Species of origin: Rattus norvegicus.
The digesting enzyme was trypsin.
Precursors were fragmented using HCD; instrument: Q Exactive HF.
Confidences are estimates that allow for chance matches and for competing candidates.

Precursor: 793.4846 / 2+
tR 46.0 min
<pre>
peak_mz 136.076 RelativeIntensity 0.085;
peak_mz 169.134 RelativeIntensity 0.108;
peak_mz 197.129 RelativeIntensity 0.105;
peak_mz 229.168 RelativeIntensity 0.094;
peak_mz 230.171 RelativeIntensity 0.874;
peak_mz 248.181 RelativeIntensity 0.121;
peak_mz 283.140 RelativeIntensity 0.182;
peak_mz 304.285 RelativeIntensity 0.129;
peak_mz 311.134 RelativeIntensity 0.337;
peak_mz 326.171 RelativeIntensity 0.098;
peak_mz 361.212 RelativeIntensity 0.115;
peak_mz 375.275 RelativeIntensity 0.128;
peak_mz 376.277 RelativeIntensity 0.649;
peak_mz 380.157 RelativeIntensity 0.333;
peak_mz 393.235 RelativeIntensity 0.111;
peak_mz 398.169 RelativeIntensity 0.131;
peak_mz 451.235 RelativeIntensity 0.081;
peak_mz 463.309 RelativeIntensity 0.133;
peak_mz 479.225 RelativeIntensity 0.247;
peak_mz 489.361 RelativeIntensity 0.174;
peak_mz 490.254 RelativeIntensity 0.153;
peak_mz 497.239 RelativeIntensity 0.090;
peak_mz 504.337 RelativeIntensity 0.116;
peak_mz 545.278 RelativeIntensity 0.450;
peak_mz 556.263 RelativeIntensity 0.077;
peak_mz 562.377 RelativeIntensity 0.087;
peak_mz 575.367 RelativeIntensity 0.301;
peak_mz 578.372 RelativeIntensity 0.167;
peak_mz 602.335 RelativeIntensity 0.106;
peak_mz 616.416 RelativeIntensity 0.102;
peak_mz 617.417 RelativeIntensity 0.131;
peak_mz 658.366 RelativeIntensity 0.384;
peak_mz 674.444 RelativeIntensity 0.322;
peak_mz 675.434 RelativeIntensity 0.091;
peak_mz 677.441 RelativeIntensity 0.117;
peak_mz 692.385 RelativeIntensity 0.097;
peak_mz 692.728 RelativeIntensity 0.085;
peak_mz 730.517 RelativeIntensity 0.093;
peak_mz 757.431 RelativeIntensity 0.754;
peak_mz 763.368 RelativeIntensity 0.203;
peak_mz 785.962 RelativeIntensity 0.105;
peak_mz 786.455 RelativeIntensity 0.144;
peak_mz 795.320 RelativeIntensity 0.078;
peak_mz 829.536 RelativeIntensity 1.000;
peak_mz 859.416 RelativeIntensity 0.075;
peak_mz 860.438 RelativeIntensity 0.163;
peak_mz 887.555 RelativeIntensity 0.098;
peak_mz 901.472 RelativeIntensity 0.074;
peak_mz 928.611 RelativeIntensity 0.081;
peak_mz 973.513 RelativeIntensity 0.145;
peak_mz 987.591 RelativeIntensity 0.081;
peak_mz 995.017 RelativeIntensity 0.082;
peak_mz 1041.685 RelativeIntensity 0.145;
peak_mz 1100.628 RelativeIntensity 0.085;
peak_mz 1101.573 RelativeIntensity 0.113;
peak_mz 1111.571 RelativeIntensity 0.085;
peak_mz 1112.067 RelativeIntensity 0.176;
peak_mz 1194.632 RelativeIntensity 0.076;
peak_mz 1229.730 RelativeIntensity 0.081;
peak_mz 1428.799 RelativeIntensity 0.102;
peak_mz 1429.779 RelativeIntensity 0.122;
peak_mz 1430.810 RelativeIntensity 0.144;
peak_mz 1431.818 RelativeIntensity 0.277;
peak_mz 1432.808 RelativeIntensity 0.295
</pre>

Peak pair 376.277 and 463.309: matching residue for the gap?
They sit 87.032 apart, and that matches serine (S) (residue mass 87.032).

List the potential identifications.
1. [TMT6plex]-AEDLVPGLVSK[TMT6plex]	99%

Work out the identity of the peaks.
230.171 intact tag | 376.277 y1 | 463.309 y2 | 545.278 b3 | 562.377 y3 | 658.366 b4 | 757.431 b5 | 829.536 y6 | 928.611 y7 | 1041.685 y8